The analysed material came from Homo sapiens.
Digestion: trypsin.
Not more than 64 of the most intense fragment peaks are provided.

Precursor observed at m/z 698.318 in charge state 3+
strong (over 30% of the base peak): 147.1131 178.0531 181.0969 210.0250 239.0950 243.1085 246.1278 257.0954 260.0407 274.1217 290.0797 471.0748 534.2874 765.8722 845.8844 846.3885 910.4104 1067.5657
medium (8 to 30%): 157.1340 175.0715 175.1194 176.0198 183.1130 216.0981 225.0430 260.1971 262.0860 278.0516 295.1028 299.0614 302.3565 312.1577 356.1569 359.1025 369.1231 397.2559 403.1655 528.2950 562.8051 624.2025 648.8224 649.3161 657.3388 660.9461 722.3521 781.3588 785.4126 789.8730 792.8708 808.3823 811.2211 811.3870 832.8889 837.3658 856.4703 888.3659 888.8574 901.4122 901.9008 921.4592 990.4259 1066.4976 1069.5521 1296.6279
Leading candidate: LC(+57.02)EC(+57.02)SFNDPNAKEMHLK 90%
PTMs: carbamidomethylation on C2 and carbamidomethylation on C4
Elemental formula: C87H137N25O29S3
Calculated monoisotopic mass: 2091.9176 Da
Explained intensity: 41%
Backbone bonds with an ion: 13 of 16
Taxon: Homo sapiens
Neutral mass: 2091.932 Da
Peak identities: 147.1131: y1 | 246.1278: a2 | 260.1971: y2 | 274.1217: b2 | 397.2559: y3 | 403.1655: b3 | 528.2950: y4 | 534.2874: y9^2 | 648.8224: y11^2 | 657.3388: y5 | 722.3521: y12^2 | 765.8722: y13^2 | 845.8844: y14^2 | 846.3885: y14^2 13C | 856.4703: y7 | 901.4122: y15-H2O^2 | 901.9008: y15-NH3^2 | 910.4104: y15^2 | 990.4259: y16^2 | 1067.5657: y9 | 1296.6279: y11